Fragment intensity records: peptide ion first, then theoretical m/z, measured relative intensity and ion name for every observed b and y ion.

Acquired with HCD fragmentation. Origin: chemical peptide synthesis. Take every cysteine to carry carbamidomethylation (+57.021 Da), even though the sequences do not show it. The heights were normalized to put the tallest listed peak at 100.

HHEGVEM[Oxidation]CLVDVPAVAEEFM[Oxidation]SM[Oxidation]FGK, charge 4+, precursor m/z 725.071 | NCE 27
m/z 147.1128 (I 5) [y1] m/z 204.1343 (I 14) [y2] m/z 351.2027 (I 18) [y3] m/z 418.6714 (I 14) [b7++] m/z 440.1906 (I 5) [y7++]
m/z 498.2381 (I 5) [y4] m/z 498.6867 (I 22) [b8++] m/z 555.2288 (I 31) [b9++] m/z 560.2576 (I 7) [b5] m/z 585.2701 (I 34) [y5]
m/z 604.7518 (I 24) [y10++] m/z 604.7630 (I 24) [b10++] m/z 654.2859 (I 4) [y11++] m/z 662.2764 (I 98) [b11++] m/z 689.3002 (I 7) [b6]
m/z 711.8107 (I 100) [b12++] m/z 732.3055 (I 21) [y6] m/z 738.3309 (I 20) [y13++] m/z 760.3370 (I 15) [b13++] m/z 795.8556 (I 59) [b14++]
m/z 836.3356 (I 6) [b7] m/z 845.3786 (I 26) [y15++] m/z 845.3898 (I 26) [b15++] m/z 879.3739 (I 27) [y7] m/z 880.9084 (I 7) [b16++]
m/z 945.4297 (I 12) [b17++] m/z 1008.4165 (I 20) [y8] m/z 1137.4591 (I 25) [y9] m/z 1208.4962 (I 26) [y10] m/z 1307.5647 (I 5) [y11]
m/z 1323.5457 (I 8) [b11] m/z 1422.6140 (I 21) [b12]

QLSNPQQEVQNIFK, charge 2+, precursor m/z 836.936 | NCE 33
m/z 147.1128 (I 30) [y1] m/z 242.1499 (I 67) [b2] m/z 294.1812 (I 81) [y2] m/z 329.1819 (I 28) [b3] m/z 407.2653 (I 17) [y3]
m/z 443.2249 (I 13) [b4] m/z 521.3082 (I 37) [y4] m/z 540.2776 (I 6) [b5] m/z 567.3011 (I 4) [y9++] m/z 615.8275 (I 82) [y10++]
m/z 649.3668 (I 45) [y5] m/z 668.3362 (I 5) [b6] m/z 672.8489 (I 3) [y11++] m/z 748.4352 (I 34) [y6] m/z 796.3948 (I 3) [b7]
m/z 877.4778 (I 38) [y7] m/z 925.4374 (I 3) [b8] m/z 1005.5364 (I 47) [y8] m/z 1024.5059 (I 2) [b9] m/z 1133.5950 (I 14) [y9]
m/z 1152.5643 (I 1) [b10] m/z 1230.6477 (I 100) [y10] m/z 1266.6073 (I 2) [b11] m/z 1344.6907 (I 15) [y11] m/z 1431.7227 (I 32) [y12]
m/z 1544.8068 (I 1) [y13]

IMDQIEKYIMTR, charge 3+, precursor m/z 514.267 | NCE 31
m/z 175.1190 (I 5) [y1] m/z 245.1318 (I 5) [b2] m/z 276.1666 (I 3) [y2] m/z 360.1588 (I 1) [b3] m/z 406.2284 (I 2) [y6++]
m/z 407.2071 (I 13) [y3] m/z 470.7497 (I 2) [y7++] m/z 488.2173 (I 3) [b4] m/z 520.2912 (I 12) [y4] m/z 527.2917 (I 6) [y8++]
m/z 591.3210 (I 15) [y9++] m/z 648.8345 (I 71) [y10++] m/z 683.3545 (I 25) [y5] m/z 714.3547 (I 100) [y11++] m/z 811.4495 (I 16) [y6]
m/z 940.4921 (I 27) [y7] m/z 1021.5023 (I 4) [b8] m/z 1053.5762 (I 10) [y8] m/z 1181.6348 (I 1) [y9]

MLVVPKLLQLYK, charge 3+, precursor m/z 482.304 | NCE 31
m/z 147.1128 (I 9) [y1] m/z 245.1318 (I 22) [b2] m/z 310.1761 (I 9) [y2] m/z 344.2002 (I 5) [b3] m/z 389.2471 (I 1) [y6++]
m/z 423.2602 (I 4) [y3] m/z 443.2686 (I 1) [b4] m/z 453.2946 (I 6) [y7++] m/z 501.8210 (I 100) [y8++] m/z 551.3552 (I 18) [y9++]
m/z 600.8893 (I 12) [y10++] m/z 649.8989 (I 1) [b11++] m/z 657.4314 (I 9) [y11++] m/z 664.4028 (I 9) [y5] m/z 777.4869 (I 15) [y6]
m/z 781.5004 (I 1) [b7] m/z 905.5818 (I 6) [y7] m/z 1002.6346 (I 30) [y8] m/z 1101.7030 (I 2) [y9]

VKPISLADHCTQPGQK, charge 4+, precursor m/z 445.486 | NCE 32
m/z 147.1128 (I 13) [y1] m/z 215.1264 (I 13) [y4++] m/z 228.1707 (I 14) [b2] m/z 263.1734 (I 2) [b5++] m/z 275.1714 (I 5) [y2]
m/z 332.1928 (I 21) [y3] m/z 429.2456 (I 100) [y4] m/z 438.3075 (I 1) [b4] m/z 478.2244 (I 19) [y8++] m/z 525.3395 (I 9) [b5]
m/z 535.7378 (I 7) [y9++] m/z 557.3042 (I 2) [y5] m/z 560.6226 (I 2) [y15+++] m/z 561.2922 (I 2) [b10++] m/z 571.2564 (I 25) [y10++]
m/z 611.8161 (I 2) [b11++] m/z 627.7984 (I 9) [y11++] m/z 638.4236 (I 1) [b6] m/z 658.3519 (I 7) [y6] m/z 671.3145 (I 10) [y12++]
m/z 727.8564 (I 3) [y13++] m/z 776.3828 (I 5) [y14++] m/z 818.3825 (I 11) [y7] m/z 955.4414 (I 2) [y8] m/z 1141.5055 (I 1) [y10]

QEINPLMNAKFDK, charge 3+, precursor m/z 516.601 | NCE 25
m/z 147.1128 (I 4) [y1] m/z 258.1085 (I 5) [b2] m/z 262.1397 (I 2) [y2] m/z 304.6738 (I 1) [y5++] m/z 361.6952 (I 4) [y6++]
m/z 371.1925 (I 1) [b3] m/z 409.2082 (I 3) [y3] m/z 427.2155 (I 6) [y7++] m/z 483.7575 (I 4) [y8++] m/z 485.2354 (I 6) [b4]
m/z 532.2839 (I 100) [y9++] m/z 537.3031 (I 3) [y4] m/z 582.2882 (I 5) [b5] m/z 589.3054 (I 41) [y10++] m/z 608.3402 (I 4) [y5]
m/z 645.8474 (I 16) [y11++] m/z 695.3723 (I 2) [b6] m/z 701.3452 (I 4) [b12++] m/z 710.3687 (I 3) [y12++] m/z 722.3832 (I 14) [y6]
m/z 853.4236 (I 26) [y7] m/z 966.5077 (I 2) [y8] m/z 1063.5604 (I 4) [y9]

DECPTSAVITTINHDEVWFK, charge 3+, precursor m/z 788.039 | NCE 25
m/z 147.1128 (I 2) [y1] m/z 245.0768 (I 10) [b2] m/z 294.1812 (I 2) [y2] m/z 405.1075 (I 19) [b3] m/z 695.3435 (I 2) [y11++]
m/z 751.8856 (I 5) [y12++] m/z 801.4197 (I 5) [y13++] m/z 880.4543 (I 7) [y15++] m/z 930.9781 (I 6) [y16++] m/z 979.5045 (I 100) [y17++]
m/z 1059.5199 (I 18) [y18++] m/z 1074.5004 (I 2) [y8] m/z 1389.6797 (I 2) [y11] m/z 1502.7638 (I 2) [y12]

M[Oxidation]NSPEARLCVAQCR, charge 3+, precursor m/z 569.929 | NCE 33
m/z 175.1190 (I 4) [y1] m/z 262.0856 (I 22) [b2] m/z 335.1496 (I 1) [y2] m/z 349.1176 (I 7) [b3] m/z 463.2082 (I 4) [y3]
m/z 531.7684 (I 4) [y8++] m/z 534.2453 (I 9) [y4] m/z 567.2870 (I 31) [y9++] m/z 631.8082 (I 13) [y10++] m/z 633.3137 (I 6) [y5]
m/z 680.3347 (I 100) [y11++] m/z 723.8506 (I 43) [y12++] m/z 780.8721 (I 15) [y13++] m/z 793.3444 (I 3) [y6] m/z 906.4284 (I 3) [y7]
m/z 1245.5714 (I 1) [b11]

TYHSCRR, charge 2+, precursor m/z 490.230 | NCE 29
m/z 175.1190 (I 100) [y1] m/z 358.1745 (I 71) [y5++] m/z 402.1772 (I 35) [b3] m/z 403.1741 (I 8) [b6++] m/z 439.7061 (I 32) [y6++]
m/z 578.2827 (I 12) [y4] m/z 805.3410 (I 12) [b6]

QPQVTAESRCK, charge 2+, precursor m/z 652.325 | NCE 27
m/z 147.1128 (I 5) [y1] m/z 307.1435 (I 6) [y2] m/z 354.1772 (I 9) [b3] m/z 475.7398 (I 9) [y8++] m/z 539.7691 (I 34) [y9++]
m/z 550.2766 (I 27) [y4] m/z 579.2720 (I 39) [b10++] m/z 588.2955 (I 34) [y10++] m/z 679.3192 (I 25) [y5] m/z 750.3563 (I 46) [y6]
m/z 851.4040 (I 100) [y7] m/z 950.4724 (I 23) [y8] m/z 1078.5310 (I 30) [y9]